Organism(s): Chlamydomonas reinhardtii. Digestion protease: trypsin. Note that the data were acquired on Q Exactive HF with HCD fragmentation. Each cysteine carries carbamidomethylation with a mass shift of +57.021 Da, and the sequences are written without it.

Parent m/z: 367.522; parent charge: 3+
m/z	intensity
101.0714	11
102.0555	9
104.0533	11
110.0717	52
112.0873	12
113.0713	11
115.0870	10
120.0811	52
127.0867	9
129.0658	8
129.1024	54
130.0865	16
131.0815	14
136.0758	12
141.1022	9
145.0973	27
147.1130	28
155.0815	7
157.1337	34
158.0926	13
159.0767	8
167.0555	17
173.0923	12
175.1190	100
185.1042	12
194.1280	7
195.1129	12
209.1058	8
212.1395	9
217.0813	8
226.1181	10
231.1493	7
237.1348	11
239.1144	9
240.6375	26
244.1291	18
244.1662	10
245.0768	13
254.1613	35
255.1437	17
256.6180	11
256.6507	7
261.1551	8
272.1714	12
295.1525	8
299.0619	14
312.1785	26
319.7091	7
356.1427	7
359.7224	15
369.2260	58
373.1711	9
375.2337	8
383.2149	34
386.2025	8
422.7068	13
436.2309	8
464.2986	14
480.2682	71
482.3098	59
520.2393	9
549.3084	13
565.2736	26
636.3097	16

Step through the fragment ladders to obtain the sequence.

Precursor record: m/z 367.522 | charge 3+ | neutral mass 1099.544 Da.

Starting from water plus a proton (19.018), the y series reads from the C-terminus:
y1 175.1190: +156.1012 = R
y2 312.1785: +137.0595 = H
y3 383.2149: +71.0364 = A
y4 480.2682: +97.0533 = P
From the end of the y ladder to the whole peptide (MH+): 620.28 = an unassigned stretch

For the b series, read from the N-terminus and start from a proton (1.007):
b2 244.1291: +243.1218 = possibly D + K, or R + S (order not shown)
b3 373.1711: +129.0420 = E
b4 520.2393: +147.0682 = F

From b 520.2393, y 480.2682 and the neutral mass: 101.05 = T

That gives [243.1218 Da]EFTPAHR; these steps do not settle the rest.

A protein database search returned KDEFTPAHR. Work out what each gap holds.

- KD: calculated 243.122, observed 243.1218
Its calculated mass is 1099.541 Da, and the precursor gives 1099.544.

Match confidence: 0.99
Fragment assignments:
Imm-E: 102.0555
Imm-H: 110.0717
Imm-R-NH3: 112.0873
Imm-F: 120.0811
y1-NH3: 158.0926
y1: 175.1190
b2-H2O: 226.1181
y4 2+: 240.6375
b2: 244.1291
y2-NH3: 295.1525
y2: 312.1785
b3-NH3: 356.1427
b3: 373.1711
y3: 383.2149
y4: 480.2682
b4: 520.2393